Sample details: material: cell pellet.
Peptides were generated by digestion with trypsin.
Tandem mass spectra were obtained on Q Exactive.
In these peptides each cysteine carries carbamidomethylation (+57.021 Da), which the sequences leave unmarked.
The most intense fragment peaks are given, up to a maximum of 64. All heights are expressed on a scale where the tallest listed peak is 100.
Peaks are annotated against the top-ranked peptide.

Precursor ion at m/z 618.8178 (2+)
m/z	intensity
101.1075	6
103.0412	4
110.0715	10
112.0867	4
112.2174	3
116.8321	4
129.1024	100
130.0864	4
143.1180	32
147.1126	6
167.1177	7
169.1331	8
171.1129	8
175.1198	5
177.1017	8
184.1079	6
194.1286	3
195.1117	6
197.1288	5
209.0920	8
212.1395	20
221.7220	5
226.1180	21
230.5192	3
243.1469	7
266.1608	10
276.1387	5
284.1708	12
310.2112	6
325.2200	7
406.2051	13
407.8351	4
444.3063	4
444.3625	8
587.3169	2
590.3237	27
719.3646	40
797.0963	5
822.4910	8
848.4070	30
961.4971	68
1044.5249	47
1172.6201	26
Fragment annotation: 175.1198 [y1] | 406.2051 [y4] | 590.3237 [y6] | 719.3646 [y7] | 848.4070 [y8] | 961.4971 [y9] | 276.1387 [b2] | 212.1395 [b2-CH4SO] | 101.1075 [a1] | 112.0867 [imm. R-NH3]
Putative peptide: KM(ox)LEEAISSGR (confident)
Modified residues: oxidation on M2; Chemical formula: C50H89N15O19S; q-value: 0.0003; Source protein: thymidine phosphorylase (FUT82_12420, A0AAE6IV10); Location: 294-304